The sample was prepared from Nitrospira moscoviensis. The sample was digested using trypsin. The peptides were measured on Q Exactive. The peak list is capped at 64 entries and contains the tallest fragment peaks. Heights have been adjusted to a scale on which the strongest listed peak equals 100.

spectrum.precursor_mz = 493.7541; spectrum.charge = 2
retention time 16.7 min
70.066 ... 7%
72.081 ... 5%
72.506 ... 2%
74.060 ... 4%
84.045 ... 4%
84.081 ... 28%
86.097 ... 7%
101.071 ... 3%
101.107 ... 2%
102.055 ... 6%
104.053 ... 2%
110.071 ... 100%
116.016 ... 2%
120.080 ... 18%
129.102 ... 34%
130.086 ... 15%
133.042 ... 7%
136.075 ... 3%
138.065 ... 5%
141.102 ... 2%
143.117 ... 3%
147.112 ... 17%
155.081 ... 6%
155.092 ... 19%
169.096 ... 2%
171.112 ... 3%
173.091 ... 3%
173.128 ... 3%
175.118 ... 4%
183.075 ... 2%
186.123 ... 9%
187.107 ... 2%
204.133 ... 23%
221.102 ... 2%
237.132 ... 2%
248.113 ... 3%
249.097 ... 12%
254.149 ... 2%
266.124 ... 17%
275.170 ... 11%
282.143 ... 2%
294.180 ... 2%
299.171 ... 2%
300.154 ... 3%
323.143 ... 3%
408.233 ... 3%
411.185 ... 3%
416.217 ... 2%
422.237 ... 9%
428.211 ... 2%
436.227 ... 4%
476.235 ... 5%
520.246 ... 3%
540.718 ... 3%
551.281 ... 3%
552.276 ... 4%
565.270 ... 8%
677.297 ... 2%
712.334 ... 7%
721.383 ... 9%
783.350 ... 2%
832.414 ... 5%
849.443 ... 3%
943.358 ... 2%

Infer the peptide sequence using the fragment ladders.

The 2+ precursor ion, m/z 493.7541, has neutral mass 985.494 Da.

The y series is read from the C-terminus and starts from water plus a proton (19.018):
y1 147.112: +128.094 = K
y2 204.133: +57.021 = G
y3 275.170: +71.037 = A
y4 422.237: +147.067 = F
y5 551.281: +129.044 = E
y7 721.383: +170.102 = a gap (could be A + V, or G + L/I, in either order)
y8 849.443: +128.060 = Q
How far from the last y ion to MH+? 137.06 = H

Beginning at a proton (1.007), read the b ions from the N-terminus:
b2 266.124: +265.117 = a gap (could be H + Q, in either order)
b3 323.143: +57.019 = G
b4 436.227: +113.084 = L/I
b5 565.270: +129.043 = E
b6 712.334: +147.064 = F
Delta mass, final b ion to full peptide (MH+ minus water): 256.16 = a gap (could be K + Q, in either order)

Assigned peptide HQGIEFAGK, theoretical mass 985.498 Da. Caveat: nothing in these steps tells L from I.

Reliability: 99%
Peak identities: H immonium (110.071) | y1-H2O (129.102) | K-NH3 immonium (84.081) | y2 (204.133) | F immonium (120.080) | b2 (266.124) | y1 (147.112) | y1-NH3 (130.086) | b2-NH3 (249.097) | y3 (275.170) | y2-H2O (186.123) | y4 (422.237) | y7 (721.383) | b5 (565.270) | L/I immonium (86.097) | b6 (712.334) | E immonium (102.055) | y8-NH3 (832.414) | E-H2O immonium (84.045) | b4 (436.227) | y5 (551.281) | Q immonium (101.071) | b2-H2O (248.113) | y8 (849.443) | internal GIE (300.154) | internal GI (171.112) | b3 (323.143) | a4 (408.233) | internal GI-CO (143.117) | y8-H2O^2 (416.217) | y2-NH3 (187.107) | internal GIE-H2O (282.143) | K immonium (101.107) | internal QGI (299.171) | internal QGIE (428.211)